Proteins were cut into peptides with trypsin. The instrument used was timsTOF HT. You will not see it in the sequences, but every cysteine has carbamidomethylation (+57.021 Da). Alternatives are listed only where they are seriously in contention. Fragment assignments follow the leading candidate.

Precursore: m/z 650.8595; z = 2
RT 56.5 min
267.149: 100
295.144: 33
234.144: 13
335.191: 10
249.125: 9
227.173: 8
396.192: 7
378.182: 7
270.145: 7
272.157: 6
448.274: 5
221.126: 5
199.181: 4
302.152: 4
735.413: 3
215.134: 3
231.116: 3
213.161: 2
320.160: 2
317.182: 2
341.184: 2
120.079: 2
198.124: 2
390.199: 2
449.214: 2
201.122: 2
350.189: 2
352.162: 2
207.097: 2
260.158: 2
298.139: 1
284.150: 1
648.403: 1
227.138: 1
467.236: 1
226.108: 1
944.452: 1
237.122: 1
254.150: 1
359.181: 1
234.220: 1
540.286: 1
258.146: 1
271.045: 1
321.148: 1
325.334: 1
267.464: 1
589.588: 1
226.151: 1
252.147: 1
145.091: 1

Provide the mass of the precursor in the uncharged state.
1299.704 Da, where the mass equals 2 times (m/z − 1.00728).

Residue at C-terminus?
Lysine, symbol K.

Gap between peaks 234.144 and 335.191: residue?
Gap of 101.047 observed, consistent with residue mass 101.048 for threonine (T).

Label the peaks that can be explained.
267.15 is a2, 295.14 is b2, 234.14 is y2, 335.19 is y3, 249.13 is internal FT, 396.19 is b3, 378.18 is b3-H2O, 448.27 is y4, 221.13 is internal FT-CO, 302.15 is internal FTA-H2O, 735.41 is y7, 213.16 is internal VL, 320.16 is internal FTA, 317.18 is y3-H2O, 120.08 is Imm-F, 449.21 is b4-H2O, 201.12 is internal TV, 648.40 is y6, 467.24 is b4, 258.15 is internal AVS

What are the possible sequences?
FFTAVSTVLTSK (0.99)

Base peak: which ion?
m/z 267.149: a2, the first 2 residues (FF), charge 1+, minus CO.

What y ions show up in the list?
y2, y3, y4, y6 and y7.

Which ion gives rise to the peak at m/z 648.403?
The peak at m/z 648.403 comes from y6, that is, the last 6 residues (TVLTSK), charge 1+.